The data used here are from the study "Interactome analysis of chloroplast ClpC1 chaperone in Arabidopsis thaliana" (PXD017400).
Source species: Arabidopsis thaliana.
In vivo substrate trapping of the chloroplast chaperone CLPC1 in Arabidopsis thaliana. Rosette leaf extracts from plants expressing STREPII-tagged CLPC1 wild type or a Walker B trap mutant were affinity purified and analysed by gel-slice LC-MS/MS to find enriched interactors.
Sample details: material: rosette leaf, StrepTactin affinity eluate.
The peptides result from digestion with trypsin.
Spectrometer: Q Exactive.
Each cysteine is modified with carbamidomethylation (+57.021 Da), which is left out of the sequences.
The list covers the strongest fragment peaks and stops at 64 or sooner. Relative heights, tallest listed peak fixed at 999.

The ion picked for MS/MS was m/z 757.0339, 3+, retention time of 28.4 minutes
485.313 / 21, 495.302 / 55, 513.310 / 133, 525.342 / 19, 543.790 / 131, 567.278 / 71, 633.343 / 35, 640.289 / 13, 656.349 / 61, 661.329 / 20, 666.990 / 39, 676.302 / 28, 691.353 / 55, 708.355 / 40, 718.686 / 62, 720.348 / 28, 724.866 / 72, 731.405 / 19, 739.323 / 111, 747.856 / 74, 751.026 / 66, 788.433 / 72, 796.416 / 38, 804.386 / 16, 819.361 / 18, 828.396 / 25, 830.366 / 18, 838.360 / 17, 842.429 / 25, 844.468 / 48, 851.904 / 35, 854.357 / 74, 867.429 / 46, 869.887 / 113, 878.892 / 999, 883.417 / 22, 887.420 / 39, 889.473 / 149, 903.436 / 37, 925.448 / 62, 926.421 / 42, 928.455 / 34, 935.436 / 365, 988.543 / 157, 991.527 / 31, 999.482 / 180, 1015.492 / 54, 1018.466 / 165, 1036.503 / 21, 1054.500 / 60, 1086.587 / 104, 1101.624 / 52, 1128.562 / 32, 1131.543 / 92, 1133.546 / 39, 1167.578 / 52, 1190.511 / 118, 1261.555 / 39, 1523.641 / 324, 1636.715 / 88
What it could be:
- DGVKLPSYRGDNIN(deam)GDAFDSK	probable
PTMs: deamidation on N14; Molecular formula: C97H149N27O36; Theoretical neutral mass: 2268.0659 Da; Mass error: +6.2 ppm; Bonds covered: 10 of 20; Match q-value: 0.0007; Observed mass: 2268.080 Da
Peak assignments:
485.313 / 21 [?], 495.302 / 55 [?], 513.310 / 133 [b5], 525.342 / 19 [?], 543.790 / 131 [?], 567.278 / 71 [y5], 633.343 / 35 [?], 640.289 / 13 [?], 656.349 / 61 [?], 661.329 / 20 [?], 666.990 / 39 [?], 676.302 / 28 [internal PSYRGD], 691.353 / 55 [?], 708.355 / 40 [?], 718.686 / 62 [y20^3+], 720.348 / 28 [?], 724.866 / 72 [?], 731.405 / 19 [?], 739.323 / 111 [y7], 747.856 / 74 [?], 751.026 / 66 [precursor-H2O^3+], 788.433 / 72 [?], 796.416 / 38 [?], 804.386 / 16 [?], 819.361 / 18 [?], 828.396 / 25 [?], 830.366 / 18 [y15^2+], 838.360 / 17 [?], 842.429 / 25 [b8-H2O], 844.468 / 48 [?], 851.904 / 35 [b16^2+], 854.357 / 74 [y8], 867.429 / 46 [?], 869.887 / 113 [y16-H2O^2+], 878.892 / 999 [y16^2+], 883.417 / 22 [?], 887.420 / 39 [b17^2+], 889.473 / 149 [?], 903.436 / 37 [?], 925.448 / 62 [?], 926.421 / 42 [y17-H2O^2+], 928.455 / 34 [?], 935.436 / 365 [y17^2+], 988.543 / 157 [?], 991.527 / 31 [?], 999.482 / 180 [y18^2+], 1015.492 / 54 [?], 1018.466 / 165 [b19^2+], 1036.503 / 21 [?], 1054.500 / 60 [?], 1086.587 / 104 [?], 1101.624 / 52 [?], 1128.562 / 32 [?], 1131.543 / 92 [?], 1133.546 / 39 [?], 1167.578 / 52 [?], 1190.511 / 118 [?], 1261.555 / 39 [?], 1523.641 / 324 [?], 1636.715 / 88 [?]